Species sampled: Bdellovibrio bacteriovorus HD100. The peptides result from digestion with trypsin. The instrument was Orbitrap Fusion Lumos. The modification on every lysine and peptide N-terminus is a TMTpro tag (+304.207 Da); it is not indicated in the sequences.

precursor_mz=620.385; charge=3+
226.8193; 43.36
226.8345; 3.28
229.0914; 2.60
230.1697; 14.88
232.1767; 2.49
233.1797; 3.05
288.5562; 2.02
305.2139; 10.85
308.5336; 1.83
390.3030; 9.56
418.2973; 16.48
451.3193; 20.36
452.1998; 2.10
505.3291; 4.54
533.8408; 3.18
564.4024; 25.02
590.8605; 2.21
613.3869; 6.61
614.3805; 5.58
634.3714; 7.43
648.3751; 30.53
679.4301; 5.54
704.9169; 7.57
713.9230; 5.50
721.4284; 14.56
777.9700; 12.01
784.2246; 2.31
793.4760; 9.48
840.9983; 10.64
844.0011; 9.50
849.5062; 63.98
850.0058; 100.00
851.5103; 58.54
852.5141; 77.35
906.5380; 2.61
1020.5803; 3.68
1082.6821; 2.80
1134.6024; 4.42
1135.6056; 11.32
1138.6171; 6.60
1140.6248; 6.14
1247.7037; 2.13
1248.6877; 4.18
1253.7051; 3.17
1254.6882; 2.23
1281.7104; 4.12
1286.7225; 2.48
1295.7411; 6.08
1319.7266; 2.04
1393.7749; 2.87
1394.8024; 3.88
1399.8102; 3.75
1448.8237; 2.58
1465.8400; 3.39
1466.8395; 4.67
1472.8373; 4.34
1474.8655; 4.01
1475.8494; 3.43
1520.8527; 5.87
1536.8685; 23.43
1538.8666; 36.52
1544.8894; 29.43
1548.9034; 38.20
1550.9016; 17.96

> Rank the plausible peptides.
{"LSEKNDLK": 0.99}

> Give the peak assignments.
y1 = 451.3193, y2 = 564.4024, y3 = 679.4301, y4 = 793.4760, y5^2 = 613.3869, y7^2 = 721.4284, b1 = 418.2973, b2 = 505.3291, b3 = 634.3714, b4^2 = 533.8408, b5^2 = 590.8605, b6 = 1295.7411, b6^2 = 648.3751, b7^2 = 704.9169, a1 = 390.3030, precursor-H2O^3 = 614.3805, tag ion = 305.2139

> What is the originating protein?
Uncharacterized protein (Bd0738, Q6MPV2), residues 35 to 42.

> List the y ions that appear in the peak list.
y1, y2, y3, y4, y5 and y7.

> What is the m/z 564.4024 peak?
At m/z 564.4024: y2, corresponding to the last 2 residues (LK), charge 1+.

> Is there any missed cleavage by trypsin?
It contains 1, located after K4.